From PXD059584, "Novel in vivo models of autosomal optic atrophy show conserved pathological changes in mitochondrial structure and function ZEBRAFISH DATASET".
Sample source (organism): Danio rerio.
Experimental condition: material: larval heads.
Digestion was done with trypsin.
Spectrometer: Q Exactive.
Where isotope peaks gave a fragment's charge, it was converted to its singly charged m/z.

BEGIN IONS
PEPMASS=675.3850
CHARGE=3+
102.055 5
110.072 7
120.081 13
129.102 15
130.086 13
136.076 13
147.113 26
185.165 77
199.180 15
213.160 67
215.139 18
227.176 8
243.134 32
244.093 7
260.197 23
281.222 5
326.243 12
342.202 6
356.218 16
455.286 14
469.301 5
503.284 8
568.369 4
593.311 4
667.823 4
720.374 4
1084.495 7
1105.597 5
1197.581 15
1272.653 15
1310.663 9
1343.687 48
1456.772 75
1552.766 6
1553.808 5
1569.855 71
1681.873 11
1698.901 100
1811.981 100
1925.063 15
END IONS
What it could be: {"VLIEILASRSPNEVNEIK": 0.99}
Mods: none; Molecular formula: C89H154N24O29; Precursor error: +0.9 ppm; Intensity explained: 89%; Bond coverage: 11 of 17; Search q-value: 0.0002; Protein: Annexin (anxa5b, Q803A1); Protein's organism: Danio rerio; Observed mass: 2023.133 Da; Order taken from the database: R9-V14, N15-E16
Peak labels: [(1811.981, "y16"), (1698.901, "y15"), (185.165, "a2"), (1456.772, "y13"), (1569.855, "y14"), (213.160, "b2"), (1343.687, "y12"), (243.134, "internal IE"), (147.113, "y1"), (260.197, "y2"), (215.139, "internal IE-CO"), (356.218, "internal LIE"), (129.102, "y1-H2O"), (1272.653, "y11"), (199.180, "internal LI-CO"), (1925.063, "y17"), (455.286, "b4"), (130.086, "y1-NH3"), (326.243, "b3"), (1681.873, "y15-NH3"), (227.176, "internal LI"), (503.284, "y4"), (244.093, "internal NE"), (102.055, "immonium E"), (469.301, "internal LIEI"), (568.369, "b5"), (593.311, "y10^2"), (720.374, "y13-NH3^2")]